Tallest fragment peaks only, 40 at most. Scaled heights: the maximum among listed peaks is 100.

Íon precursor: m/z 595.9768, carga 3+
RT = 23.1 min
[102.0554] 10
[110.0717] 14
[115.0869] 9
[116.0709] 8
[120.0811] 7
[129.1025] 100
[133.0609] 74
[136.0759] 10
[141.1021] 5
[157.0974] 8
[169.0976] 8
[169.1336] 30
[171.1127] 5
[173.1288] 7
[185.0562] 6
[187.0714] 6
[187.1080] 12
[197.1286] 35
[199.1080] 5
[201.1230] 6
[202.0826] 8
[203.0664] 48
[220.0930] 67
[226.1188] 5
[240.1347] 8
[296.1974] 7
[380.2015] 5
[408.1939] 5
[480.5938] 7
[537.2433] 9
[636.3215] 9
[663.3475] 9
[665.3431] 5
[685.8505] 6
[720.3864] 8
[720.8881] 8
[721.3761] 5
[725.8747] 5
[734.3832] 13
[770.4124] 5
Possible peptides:
- GVNHEKYDKSLPVVSN [almost certain, 99%]
Modifications: none
Formula: C78H124N22O26
Calculated mass: 1784.9057 Da
Explained intensity: 80%
Cleavages seen: 7 of 15
Protein: Glyceraldehyde-3-phosphate dehydrogenase (D7RF66)
Residues: 132-147
Measured neutral mass: 1784.909 Da
Peaks accounted for: 133.0609 = y1; 220.0930 = y2; 157.0974 = b2; 537.2433 = b5; 665.3431 = b6; 636.3215 = b11++; 734.3832 = b13++; 202.0826 = y2-H2O; 203.0664 = y2-NH3; 725.8747 = b13-NH3++; 129.1025 = a2; 169.0976 = internal VS-H2O; 169.1336 = internal PV-CO; 173.1288 = internal SL-CO; 187.1080 = internal VS; 197.1286 = internal PV; 201.1230 = internal SL; 296.1974 = internal PVV; 102.0554 = imm. E; 110.0717 = imm. H; 136.0759 = imm. Y

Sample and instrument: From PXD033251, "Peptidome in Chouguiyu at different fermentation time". The material is from Siniperca chuatsi. The sample: material: fermented fish (Chouguiyu); treatment: spontaneous fermentation; time: 8 days fermentation; extract: peptide extract (0.01 M HCl, ethanol deproteinised). Enzyme: none (no digestion step). Instrument = Q Exactive HF; fragmentation = HCD.